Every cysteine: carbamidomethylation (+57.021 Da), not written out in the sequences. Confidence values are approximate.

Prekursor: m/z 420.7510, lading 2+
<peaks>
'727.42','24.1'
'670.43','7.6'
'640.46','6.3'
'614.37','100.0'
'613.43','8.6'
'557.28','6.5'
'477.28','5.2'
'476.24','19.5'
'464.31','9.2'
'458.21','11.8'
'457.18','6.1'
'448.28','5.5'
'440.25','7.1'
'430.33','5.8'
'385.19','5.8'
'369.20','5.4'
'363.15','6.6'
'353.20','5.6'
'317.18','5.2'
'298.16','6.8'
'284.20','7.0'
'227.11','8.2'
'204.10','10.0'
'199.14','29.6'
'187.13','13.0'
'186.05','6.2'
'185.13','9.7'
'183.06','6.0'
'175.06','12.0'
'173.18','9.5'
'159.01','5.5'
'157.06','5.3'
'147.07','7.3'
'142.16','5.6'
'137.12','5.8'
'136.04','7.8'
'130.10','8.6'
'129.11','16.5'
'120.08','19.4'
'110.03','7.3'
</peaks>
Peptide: LLGVSWR(+10)
Confidence: confident
Not ruled out: none close
Calculated monoisotopic mass: 839.4893 Da | Error: -2.2 ppm | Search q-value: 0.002 | Protein's organism: Homo sapiens | Precursor neutral mass: 839.487 Da
Fragment assignments:
| m/z | ion |
|---|---|
| 185.13 | y1 +R(+10) |
| 458.21 | y3 +SW |
| 557.28 | y4 +V |
| 614.37 | y5 +G |
| 727.42 | y6 +L |
| 227.11 | b2 +LL |
| 284.20 | b3 +G |
| 353.20 | y2-H2O |
| 440.25 | y3-H2O |
| 199.14 | a2 |
| 159.01 | immonium W |

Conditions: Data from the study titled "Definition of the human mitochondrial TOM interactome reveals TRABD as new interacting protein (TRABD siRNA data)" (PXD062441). Taxon: Homo sapiens. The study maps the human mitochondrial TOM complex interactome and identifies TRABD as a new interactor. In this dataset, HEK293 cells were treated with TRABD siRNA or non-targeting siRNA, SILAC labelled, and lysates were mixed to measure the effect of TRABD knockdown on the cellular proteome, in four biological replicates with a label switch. The sample: strain: HEK293 Flp-In T-REx; material: whole cell lysate; medium: SILAC DMEM high glucose with 10% dialyzed FBS; time: 72 h after siRNA transfection; silac mix: TRABD siRNA versus non-targeting siRNA. Proteins were subjected to digestion with trypsin. The spectra come from Orbitrap Ascend, and fragmentation was by HCD. Low-resolution MS/MS; allow 0.5 m/z on fragment masses.